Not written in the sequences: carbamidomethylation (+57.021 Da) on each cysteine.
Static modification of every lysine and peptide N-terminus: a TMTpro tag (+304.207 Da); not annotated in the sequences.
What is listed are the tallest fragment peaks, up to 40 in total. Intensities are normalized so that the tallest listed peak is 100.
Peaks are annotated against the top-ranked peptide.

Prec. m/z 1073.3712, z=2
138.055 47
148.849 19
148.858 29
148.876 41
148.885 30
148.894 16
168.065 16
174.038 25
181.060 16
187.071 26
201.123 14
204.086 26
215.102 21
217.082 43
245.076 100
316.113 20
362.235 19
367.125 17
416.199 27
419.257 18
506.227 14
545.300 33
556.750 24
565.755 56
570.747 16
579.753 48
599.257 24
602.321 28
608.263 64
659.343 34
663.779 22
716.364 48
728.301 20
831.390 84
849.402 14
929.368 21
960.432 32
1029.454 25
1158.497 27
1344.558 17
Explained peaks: b1 362.235; b2 419.257; b8 929.368; y2-H2O 245.076; b4-H3PO4 545.300; b5-H3PO4 602.321; b6-H3PO4 659.343; b7-H3PO4 716.364; b8-H3PO4 831.390; b9-H3PO4 960.432; int(EGE) 316.113
Best hit: GGGS[Phospho]GGGDES[Phospho]EGEEVDED - good
Modified residues: phosphorylation on S4 and phosphorylation on S10; Calculated monoisotopic mass: 2144.7269 Da; Explained intensity: 36%; Bonds covered: 3 of 17; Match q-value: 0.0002; Protein: Transcriptional regulator protein Pur-beta (Purb, O35295); Species: Mus musculus; Measured neutral mass: 2144.728 Da; Order not shown by the fragments: G3-D8, E9-D18

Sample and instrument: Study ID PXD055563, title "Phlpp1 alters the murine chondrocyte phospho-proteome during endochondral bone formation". The sample comes from Mus musculus. Sample conditions: material: chondrocytes; extract: phosphopeptide enriched (Fe-NTA); fraction: 03. Digestion: trypsin. MS used: Orbitrap Fusion Lumos.